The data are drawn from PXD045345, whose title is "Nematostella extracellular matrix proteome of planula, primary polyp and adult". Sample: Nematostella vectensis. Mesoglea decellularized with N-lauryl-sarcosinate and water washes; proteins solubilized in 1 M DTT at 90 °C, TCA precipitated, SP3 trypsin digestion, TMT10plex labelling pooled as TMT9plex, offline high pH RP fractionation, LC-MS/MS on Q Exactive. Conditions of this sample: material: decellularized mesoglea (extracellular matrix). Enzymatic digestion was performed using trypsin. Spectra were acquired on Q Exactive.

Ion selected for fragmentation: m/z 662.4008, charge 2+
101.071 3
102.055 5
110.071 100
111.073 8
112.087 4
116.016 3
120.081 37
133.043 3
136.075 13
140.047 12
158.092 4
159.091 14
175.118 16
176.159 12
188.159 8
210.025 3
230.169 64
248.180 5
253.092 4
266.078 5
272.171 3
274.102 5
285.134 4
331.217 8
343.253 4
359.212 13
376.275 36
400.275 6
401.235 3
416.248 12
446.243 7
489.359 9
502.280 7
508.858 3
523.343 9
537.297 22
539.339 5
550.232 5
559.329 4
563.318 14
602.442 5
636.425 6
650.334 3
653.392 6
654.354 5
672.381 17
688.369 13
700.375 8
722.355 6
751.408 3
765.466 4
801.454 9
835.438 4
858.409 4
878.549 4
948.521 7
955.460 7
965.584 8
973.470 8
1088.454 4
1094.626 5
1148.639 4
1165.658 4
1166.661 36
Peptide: [TMT6plex]-ESLELFK[TMT6plex] (prob. 99%)
Chemical formula: C56[13C]8H104N10[15N]2O17 | Error: +1.4 ppm | Cleavages seen: 6 of 6 | Precursor neutral mass: 1322.787 Da
Peak annotations: [(376.275, "y1 +K[TMT6plex]"), (523.343, "y2 +F"), (636.425, "y3 +L"), (765.466, "y4 +E"), (878.549, "y5 +L"), (965.584, "y6 +S"), (359.212, "b1 +[TMT6plex]-E"), (446.243, "b2 +S"), (559.329, "b3 +L"), (688.369, "b4 +E"), (801.454, "b5 +L"), (948.521, "b6 +F"), (331.217, "a1"), (653.392, "parent-H2O^2"), (102.055, "immonium E"), (120.081, "immonium F"), (230.169, "whole tag")]